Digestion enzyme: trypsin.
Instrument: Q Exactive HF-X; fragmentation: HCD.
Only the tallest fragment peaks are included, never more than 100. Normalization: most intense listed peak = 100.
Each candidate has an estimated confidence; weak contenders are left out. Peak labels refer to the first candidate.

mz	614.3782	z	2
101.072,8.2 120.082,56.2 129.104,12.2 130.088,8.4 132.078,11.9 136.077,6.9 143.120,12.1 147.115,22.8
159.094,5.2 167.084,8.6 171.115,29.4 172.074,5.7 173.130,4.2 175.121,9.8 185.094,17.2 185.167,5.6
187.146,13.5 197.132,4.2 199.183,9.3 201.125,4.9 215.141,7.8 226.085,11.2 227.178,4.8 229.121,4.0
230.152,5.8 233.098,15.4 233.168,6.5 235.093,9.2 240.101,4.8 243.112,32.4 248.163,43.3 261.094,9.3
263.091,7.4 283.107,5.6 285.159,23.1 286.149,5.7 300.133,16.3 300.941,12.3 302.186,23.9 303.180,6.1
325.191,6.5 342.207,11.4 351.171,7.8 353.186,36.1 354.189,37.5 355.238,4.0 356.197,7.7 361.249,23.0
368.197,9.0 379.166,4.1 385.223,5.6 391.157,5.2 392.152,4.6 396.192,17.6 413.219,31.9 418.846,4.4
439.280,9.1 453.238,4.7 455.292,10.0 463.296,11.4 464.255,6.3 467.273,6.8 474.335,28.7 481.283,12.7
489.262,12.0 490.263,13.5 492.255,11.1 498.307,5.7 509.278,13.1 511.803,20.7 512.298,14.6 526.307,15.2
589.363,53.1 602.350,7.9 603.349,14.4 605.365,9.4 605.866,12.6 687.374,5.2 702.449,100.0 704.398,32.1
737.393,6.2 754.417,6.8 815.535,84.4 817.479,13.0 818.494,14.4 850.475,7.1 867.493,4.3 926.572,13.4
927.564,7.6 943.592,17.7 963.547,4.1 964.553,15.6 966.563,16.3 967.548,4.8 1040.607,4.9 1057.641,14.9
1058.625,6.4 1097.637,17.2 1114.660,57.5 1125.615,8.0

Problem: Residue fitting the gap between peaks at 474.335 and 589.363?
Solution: Here the gap is 115.028, a match for aspartate (D) with its residue mass of 115.027.

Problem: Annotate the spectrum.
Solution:
- y1 +K, 147.115
- y2 +T, 248.163
- y3 +L, 361.249
- y4 +L, 474.335
- y5 +D, 589.363
- y6 +I, 702.449
- y7 +L, 815.535
- y8 +Q, 943.592
- y9 +N, 1057.641
- y10 +G, 1114.660
- b2 +IG, 171.115
- b3 +N, 285.159
- b4 +Q, 413.219
- b5 +L, 526.307
- b7 +ID, 754.417
- y1-18, 129.104
- y1-17, 130.088
- y2-18, 230.152
- y8-17, 926.572
- y8-18^2, 463.296
- y9-17, 1040.607
- y10-17, 1097.637
- b4-17, 396.192
- b5-17, 509.278
- b7-17, 737.393
- b8-17, 850.475
- a2, 143.120
- a4, 385.223
- a5, 498.307
- prec-18^2, 605.365
- prec-17^2, 605.866
- int. GN, 172.074
- int. LT-28, 187.146
- int. LT-18, 197.132
- int. LI-28, 199.183
- int. ID-28, 201.125
- int. LT, 215.141
- int. LI, 227.178
- int. ID, 229.121
- int. NQ, 243.112
- int. GNQ, 300.133
- int. LID, 342.207
- int. QLI, 355.238
- int. NQL, 356.197
- int. LIDL, 455.292
- Imm-Q, 101.072

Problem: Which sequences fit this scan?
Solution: IGNQLIDLLTK (prob. 99%)

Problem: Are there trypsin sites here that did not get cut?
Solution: Count: 0.

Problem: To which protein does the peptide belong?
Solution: Cardiolipin synthase (cls, A0AB35FY95, Leuconostoc gelidum), residues 157 to 167; it is shared, with other genes numbering 1.